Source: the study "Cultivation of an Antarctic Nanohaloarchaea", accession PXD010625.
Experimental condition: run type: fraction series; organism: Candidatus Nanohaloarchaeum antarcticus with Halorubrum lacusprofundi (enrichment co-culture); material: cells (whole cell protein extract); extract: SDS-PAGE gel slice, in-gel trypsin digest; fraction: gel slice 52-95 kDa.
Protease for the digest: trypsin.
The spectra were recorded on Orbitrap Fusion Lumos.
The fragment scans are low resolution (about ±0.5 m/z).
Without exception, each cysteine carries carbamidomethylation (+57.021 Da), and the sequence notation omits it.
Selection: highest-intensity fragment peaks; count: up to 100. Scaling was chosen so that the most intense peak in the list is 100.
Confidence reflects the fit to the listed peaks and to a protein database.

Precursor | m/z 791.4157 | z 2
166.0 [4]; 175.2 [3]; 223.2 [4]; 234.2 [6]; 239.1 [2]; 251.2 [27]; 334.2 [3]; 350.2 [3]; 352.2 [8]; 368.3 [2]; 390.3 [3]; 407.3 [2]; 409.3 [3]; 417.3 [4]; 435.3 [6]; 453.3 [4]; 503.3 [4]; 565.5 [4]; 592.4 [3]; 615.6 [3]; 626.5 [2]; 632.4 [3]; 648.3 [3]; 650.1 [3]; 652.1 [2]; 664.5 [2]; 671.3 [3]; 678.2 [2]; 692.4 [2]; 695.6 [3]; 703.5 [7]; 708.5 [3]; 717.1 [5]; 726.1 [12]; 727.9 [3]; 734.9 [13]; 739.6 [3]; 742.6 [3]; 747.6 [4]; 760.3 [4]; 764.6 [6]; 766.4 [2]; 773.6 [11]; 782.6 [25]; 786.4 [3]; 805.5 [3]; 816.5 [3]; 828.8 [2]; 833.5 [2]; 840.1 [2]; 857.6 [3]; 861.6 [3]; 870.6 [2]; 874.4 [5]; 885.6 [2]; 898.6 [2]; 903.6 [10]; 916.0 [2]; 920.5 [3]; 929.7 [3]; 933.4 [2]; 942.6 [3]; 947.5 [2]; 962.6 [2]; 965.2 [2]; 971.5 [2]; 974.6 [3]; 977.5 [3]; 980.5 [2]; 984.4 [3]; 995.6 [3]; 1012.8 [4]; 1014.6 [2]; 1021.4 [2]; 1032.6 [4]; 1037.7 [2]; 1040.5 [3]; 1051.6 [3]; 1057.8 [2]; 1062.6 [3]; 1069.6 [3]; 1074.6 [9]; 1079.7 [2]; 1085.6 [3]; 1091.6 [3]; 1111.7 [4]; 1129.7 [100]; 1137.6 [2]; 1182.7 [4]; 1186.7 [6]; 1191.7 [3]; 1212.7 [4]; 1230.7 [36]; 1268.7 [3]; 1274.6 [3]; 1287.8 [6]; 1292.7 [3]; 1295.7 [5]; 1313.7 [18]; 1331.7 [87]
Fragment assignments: 175.2 y1 | 390.3 y3 | 503.3 y4 | 632.4 y5 | 703.5 y6 | 816.5 y7 | 903.6 y8 | 1032.6 y9 | 1129.7 y10 | 1230.7 y11 | 1331.7 y12 | 734.9 y13²⁺ | 251.2 b2 | 352.2 b3 | 453.3 b4 | 766.4 b7 | 1079.7 b10 | 885.6 y8-H2O | 1014.6 y9-H2O | 1111.7 y10-H2O | 1212.7 y11-H2O | 1313.7 y12-H2O | 726.1 y13-H2O²⁺ | 334.2 b3-H2O | 435.3 b4-H2O | 861.6 b8-H2O | 223.2 a2 | 1051.6 a10 | 782.6 parent-H2O²⁺
Top hit: LHTTPESIAEINTR [confident]
Modified residues: none
Chemical formula: C67H112N20O24
Calculated monoisotopic mass: 1580.8158 Da
Precursor error: +0.6 ppm
Matched intensity: 64%
Bonds covered: 12 of 13
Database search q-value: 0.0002
Neutral mass: 1580.817 Da